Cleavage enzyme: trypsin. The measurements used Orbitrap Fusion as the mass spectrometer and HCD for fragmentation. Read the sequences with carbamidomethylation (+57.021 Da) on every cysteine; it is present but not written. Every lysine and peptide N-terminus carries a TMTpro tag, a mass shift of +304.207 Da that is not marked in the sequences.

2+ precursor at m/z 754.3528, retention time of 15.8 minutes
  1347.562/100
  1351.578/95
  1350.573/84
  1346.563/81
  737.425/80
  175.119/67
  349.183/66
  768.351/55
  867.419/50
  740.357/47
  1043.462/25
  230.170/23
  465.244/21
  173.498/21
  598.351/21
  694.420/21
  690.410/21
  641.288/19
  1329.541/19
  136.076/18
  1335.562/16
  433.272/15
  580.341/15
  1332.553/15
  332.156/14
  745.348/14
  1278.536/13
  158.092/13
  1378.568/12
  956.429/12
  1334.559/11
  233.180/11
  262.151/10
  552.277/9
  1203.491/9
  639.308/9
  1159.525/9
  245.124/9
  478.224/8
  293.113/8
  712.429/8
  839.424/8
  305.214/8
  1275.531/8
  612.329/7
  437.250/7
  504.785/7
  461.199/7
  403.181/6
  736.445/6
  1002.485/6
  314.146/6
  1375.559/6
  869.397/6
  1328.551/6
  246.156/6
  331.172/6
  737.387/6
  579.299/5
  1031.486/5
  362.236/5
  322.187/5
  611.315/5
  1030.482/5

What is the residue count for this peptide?
Residues: 10.

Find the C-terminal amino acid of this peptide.
Arginine, R.

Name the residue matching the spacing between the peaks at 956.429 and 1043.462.
The peaks are 87.033 apart, matching serine (S) with residue mass 87.032.

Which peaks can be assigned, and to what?
m/z 175.119: y1 +R
m/z 262.151: y2 +S
m/z 349.183: y3 +S
m/z 478.224: y4 +E
m/z 641.288: y5 +Y
m/z 740.357: y6 +V
m/z 869.397: y7 +E
m/z 956.429: y8 +S
m/z 1043.462: y9 +S
m/z 465.244: b1 +C
m/z 552.277: b2 +S
m/z 639.308: b3 +S
m/z 768.351: b4 +E
m/z 867.419: b5 +V
m/z 1030.482: b6 +Y
m/z 1159.525: b7 +E
m/z 158.092: y1-NH3
m/z 245.124: y2-NH3
m/z 331.172: y3-H2O
m/z 332.156: y3-NH3
m/z 461.199: y4-NH3
m/z 437.250: a1
m/z 611.315: a3
m/z 839.424: a5
m/z 1002.485: a6
m/z 745.348: p-H2O²⁺
m/z 403.181: int SSEV
m/z 136.076: Imm-Y
m/z 305.214: tag ion
m/z 1031.486: b6 isotope

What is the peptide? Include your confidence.
CSSEVYESSR (0.99)

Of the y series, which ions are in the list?
y1, y2, y3, y4, y5, y6, y7, y8 and y9.

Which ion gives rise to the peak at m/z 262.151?
m/z 262.151 is identified as y2, representing the last 2 residues (SR), charge 1+.